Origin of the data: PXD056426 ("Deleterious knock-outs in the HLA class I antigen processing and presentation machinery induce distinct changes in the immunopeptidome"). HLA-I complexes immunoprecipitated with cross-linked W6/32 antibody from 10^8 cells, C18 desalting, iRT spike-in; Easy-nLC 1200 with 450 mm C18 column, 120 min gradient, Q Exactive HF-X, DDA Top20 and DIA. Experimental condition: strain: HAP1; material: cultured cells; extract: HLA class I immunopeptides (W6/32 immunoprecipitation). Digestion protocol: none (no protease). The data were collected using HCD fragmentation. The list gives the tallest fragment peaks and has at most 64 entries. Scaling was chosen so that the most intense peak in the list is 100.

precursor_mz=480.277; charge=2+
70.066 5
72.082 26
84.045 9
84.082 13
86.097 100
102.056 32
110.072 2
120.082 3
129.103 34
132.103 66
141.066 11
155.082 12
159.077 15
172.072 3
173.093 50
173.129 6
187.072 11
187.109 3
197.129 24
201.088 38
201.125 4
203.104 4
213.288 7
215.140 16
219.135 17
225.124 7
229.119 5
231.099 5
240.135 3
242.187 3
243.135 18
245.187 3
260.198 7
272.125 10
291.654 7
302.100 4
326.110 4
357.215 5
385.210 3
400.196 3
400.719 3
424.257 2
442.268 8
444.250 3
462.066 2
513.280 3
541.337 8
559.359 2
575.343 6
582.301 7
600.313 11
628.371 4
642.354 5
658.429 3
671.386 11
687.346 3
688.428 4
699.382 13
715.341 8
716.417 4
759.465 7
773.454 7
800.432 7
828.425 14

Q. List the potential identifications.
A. AEALKEVSL - 99%

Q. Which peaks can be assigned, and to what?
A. y1 = 132.103; y2 = 219.135; y5 = 575.343; y6 = 688.428; y7 = 759.465; b2 = 201.088; b3 = 272.125; b4 = 385.210; b6 = 642.354; y2-H2O = 201.125; a2 = 173.093; a4 = 357.215; VS internal = 187.109; EV internal = 229.119; LK internal = 242.187; EALK internal = 442.268; KEVS internal = 444.250; imm(V) = 72.082; imm(E-H2O) = 84.045; imm(K-NH3) = 84.082; imm(L/I) = 86.097; imm(E) = 102.056

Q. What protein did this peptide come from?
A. Protein SHQ1 homolog (SHQ1, Q6PI26), residues 402 to 410.

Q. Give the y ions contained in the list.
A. y1, y2, y5, y6 and y7.